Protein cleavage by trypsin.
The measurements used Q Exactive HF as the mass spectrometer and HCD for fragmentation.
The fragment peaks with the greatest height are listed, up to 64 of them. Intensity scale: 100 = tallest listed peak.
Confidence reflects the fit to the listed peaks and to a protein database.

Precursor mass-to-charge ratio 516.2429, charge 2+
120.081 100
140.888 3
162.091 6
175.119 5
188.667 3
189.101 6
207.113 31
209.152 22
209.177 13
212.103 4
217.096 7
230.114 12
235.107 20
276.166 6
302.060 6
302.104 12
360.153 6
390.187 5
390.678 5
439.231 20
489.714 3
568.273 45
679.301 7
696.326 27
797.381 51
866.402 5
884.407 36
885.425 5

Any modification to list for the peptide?
No modifications to list.

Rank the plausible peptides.
* FSTQEYTR: 99%

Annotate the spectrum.
120.081 [immonium F]; 175.119 [y1]; 207.113 [a2]; 212.103 [internal TQ-H2O]; 217.096 [b2-H2O]; 230.114 [internal TQ]; 235.107 [b2]; 276.166 [y2]; 390.187 [y6-H2O^2]; 390.678 [y6-NH3^2]; 439.231 [y3]; 568.273 [y4]; 679.301 [y5-NH3]; 696.326 [y5]; 797.381 [y6]; 866.402 [y7-H2O]; 884.407 [y7]

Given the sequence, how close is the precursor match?
The expected m/z is 516.2433, making the error -0.7 ppm.